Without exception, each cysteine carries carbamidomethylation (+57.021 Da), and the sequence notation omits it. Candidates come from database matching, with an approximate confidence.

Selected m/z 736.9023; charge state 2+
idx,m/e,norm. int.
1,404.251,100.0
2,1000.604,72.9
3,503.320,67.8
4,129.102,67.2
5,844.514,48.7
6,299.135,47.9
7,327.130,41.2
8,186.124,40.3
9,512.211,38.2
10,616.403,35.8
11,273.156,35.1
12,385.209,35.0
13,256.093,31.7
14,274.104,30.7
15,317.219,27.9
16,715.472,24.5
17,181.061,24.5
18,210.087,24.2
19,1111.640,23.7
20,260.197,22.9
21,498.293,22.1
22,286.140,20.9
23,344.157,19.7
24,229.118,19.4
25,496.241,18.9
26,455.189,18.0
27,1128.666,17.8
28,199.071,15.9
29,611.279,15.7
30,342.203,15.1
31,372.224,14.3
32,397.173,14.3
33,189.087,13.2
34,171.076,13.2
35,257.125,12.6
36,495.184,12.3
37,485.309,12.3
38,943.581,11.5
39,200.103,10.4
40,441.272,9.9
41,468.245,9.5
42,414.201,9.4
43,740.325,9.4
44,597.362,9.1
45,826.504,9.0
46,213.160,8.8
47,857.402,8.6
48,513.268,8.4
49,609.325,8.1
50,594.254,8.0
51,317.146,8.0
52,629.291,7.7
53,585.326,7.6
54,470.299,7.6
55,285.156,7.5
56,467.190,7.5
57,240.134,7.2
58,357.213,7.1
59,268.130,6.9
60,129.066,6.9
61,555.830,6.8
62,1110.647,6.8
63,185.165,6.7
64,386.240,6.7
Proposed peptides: {"ESGAQGVEVIVSGKL": "99%"}
Modified residues: none; Molecular formula: C63H109N17O23; Monoisotopic mass: 1471.7882 Da; Precursor mass error: +1.2 ppm; Intensity explained: 76%; Backbone bonds with an ion: 11 of 14; Specificity: one end was not made by the enzyme; Order taken from the database: E1-G3, K14-L15
Fragment ions: 404.251 -> y(4); 1000.604 -> y(10); 503.320 -> y(5); 844.514 -> y(8); 327.130 -> b(4)-H2O; 186.124 -> int. GK; 512.211 -> b(6)-H2O; 616.403 -> y(6); 273.156 -> int. SGK; 385.209 -> int. GVEV; 256.093 -> b(3)-H2O; 274.104 -> b(3); 317.219 -> y(3); 715.472 -> y(7); 1111.640 -> y(11)-NH3; 260.197 -> y(2); 286.140 -> int. GVE; 344.157 -> int. SGAQ; 229.118 -> int. VE; 455.189 -> b(5)-H2O; 1128.666 -> y(11); 199.071 -> b(2)-H2O; 611.279 -> b(7)-H2O; 342.203 -> int. EVI; 372.224 -> int. VSGK; 189.087 -> a(2); 257.125 -> int. GAQ; 485.309 -> y(5)-H2O; 943.581 -> y(9); 200.103 -> int. AQ; 441.272 -> int. VEVI; 414.201 -> int. QGVE; 740.325 -> b(8)-H2O; 826.504 -> y(8)-H2O; 213.160 -> int. VI; 857.402 -> b(9); 629.291 -> b(7); 285.156 -> int. QGV; 357.213 -> int. IVSG; 268.130 -> int. GVE-H2O; 129.066 -> int. GA; 555.830 -> y(11)-H2O²⁺; 1110.647 -> y(11)-H2O; 185.165 -> int. VI-CO; 386.240 -> y(4)-H2O

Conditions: Sample from Caenorhabditis elegans. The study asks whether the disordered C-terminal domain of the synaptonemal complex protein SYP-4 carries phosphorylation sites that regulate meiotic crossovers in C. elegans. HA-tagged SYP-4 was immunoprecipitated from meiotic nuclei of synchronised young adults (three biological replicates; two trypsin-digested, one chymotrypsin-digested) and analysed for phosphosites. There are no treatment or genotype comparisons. The peptides result from digestion with chymotrypsin.